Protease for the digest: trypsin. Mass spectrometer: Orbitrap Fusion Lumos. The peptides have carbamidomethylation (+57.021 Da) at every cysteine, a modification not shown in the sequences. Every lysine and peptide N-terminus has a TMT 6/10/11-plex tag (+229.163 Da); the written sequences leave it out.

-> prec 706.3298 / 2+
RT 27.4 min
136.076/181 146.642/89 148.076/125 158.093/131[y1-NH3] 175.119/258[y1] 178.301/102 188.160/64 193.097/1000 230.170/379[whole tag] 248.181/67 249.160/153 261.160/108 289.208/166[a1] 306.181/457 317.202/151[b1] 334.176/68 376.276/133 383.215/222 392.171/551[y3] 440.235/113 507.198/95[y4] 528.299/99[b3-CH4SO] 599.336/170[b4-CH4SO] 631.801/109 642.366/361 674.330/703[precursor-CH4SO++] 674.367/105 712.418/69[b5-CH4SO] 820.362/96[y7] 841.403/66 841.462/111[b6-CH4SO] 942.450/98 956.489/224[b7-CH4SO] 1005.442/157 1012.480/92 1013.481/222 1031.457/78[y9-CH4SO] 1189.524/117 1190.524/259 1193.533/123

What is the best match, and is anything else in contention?
- SM(+15.99)QAIEDCGR	near certain

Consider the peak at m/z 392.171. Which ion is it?
The identity of the m/z 392.171 peak is y3: the last 3 residues (CGR), charge 1+.

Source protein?
Long-chain-fatty-acid--CoA ligase 6 (Acsl6, Q91WC3), residues 247 to 256.

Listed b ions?
b1.

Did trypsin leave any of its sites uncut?
None present.